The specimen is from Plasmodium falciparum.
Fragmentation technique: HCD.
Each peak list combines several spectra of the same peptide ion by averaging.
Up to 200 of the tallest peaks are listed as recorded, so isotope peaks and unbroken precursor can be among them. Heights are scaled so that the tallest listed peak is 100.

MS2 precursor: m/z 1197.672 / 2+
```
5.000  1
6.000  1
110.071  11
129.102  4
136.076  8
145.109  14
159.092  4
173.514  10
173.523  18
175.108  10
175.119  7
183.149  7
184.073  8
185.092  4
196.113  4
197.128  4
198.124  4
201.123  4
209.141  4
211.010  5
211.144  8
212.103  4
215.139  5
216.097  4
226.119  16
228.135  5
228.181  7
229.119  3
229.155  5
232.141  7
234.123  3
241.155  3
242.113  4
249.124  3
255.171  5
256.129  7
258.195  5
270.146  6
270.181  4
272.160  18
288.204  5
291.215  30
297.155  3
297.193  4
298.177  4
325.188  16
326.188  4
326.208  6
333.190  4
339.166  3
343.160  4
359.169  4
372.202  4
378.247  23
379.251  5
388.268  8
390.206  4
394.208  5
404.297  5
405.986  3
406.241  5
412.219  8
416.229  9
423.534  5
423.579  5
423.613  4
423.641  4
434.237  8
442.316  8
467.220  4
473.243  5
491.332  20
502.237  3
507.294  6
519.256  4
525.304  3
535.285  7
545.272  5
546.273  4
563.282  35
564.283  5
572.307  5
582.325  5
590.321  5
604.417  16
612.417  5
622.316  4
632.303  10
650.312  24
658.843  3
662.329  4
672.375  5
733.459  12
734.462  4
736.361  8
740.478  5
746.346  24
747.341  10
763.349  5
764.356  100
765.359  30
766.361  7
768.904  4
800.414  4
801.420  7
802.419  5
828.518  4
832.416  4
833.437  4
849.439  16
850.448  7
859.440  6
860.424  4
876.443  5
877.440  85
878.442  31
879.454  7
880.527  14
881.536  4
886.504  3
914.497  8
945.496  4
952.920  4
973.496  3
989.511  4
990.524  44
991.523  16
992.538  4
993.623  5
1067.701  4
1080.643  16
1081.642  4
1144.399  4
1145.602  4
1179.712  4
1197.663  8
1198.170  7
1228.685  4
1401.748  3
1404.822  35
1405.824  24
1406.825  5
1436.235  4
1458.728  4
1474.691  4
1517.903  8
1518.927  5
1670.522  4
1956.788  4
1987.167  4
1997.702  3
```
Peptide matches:
* [iTRAQ4plex]-STTESNIIPQVSIFELLSK[iTRAQ4plex] | 0.99
Mods: an iTRAQ 4-plex tag on the N-terminus and an iTRAQ 4-plex tag on K19; Backbone bonds with an ion: 17 of 18; Order taken from the database: P9-Q10
Assignments:
* 145.109 = cleaved tag
* 183.149 = internal IP-CO
* 198.124 = internal PQ-CO
* 201.123 = internal SI
* 211.144 = internal IP
* 226.119 = internal PQ
* 228.135 = internal NI
* 232.141 = b_1
* 291.215 = y_1
* 325.188 = internal PQV
* 326.188 = internal PQV isotope
* 333.190 = b_2
* 378.247 = y_2
* 379.251 = y_2 isotope
* 390.206 = internal IFE
* 406.241 = a_3
* 412.219 = internal PQVS
* 416.229 = b_3-H2O
* 434.237 = b_3
* 491.332 = y_3
* 525.304 = internal PQVSI
* 535.285 = a_4
* 545.272 = b_4-H2O
* 546.273 = b_4-H2O isotope
* 563.282 = b_4
* 564.283 = b_4 isotope
* 604.417 = y_4
* 622.316 = a_5
* 632.303 = b_5-H2O
* 650.312 = b_5
* 672.375 = internal PQVSIF
* 733.459 = y_5
* 734.462 = y_5 isotope
* 736.361 = a_6
* 746.346 = b_6-H2O
* 747.341 = b_6-H2O isotope
* 764.356 = b_6
* 765.359 = b_6 isotope
* 766.361 = b_6 2nd isotope
* 849.439 = a_7
* 850.448 = a_7 isotope
* 877.440 = b_7
* 878.442 = b_7 isotope
* 879.454 = b_7 2nd isotope
* 880.527 = y_6
* 881.536 = y_6 isotope
* 973.496 = b_8-NH3
* 990.524 = b_8
* 991.523 = b_8 isotope
* 992.538 = b_8 2nd isotope
* 1080.643 = y_8
* 1081.642 = y_8 isotope
* 1179.712 = y_9
* 1197.663 = precursor++
* 1198.170 = precursor++ isotope
* 1401.748 = b_12
* 1404.822 = y_11
* 1405.824 = y_11 isotope
* 1406.825 = y_11 2nd isotope
* 1517.903 = y_12
* 1518.927 = y_12 isotope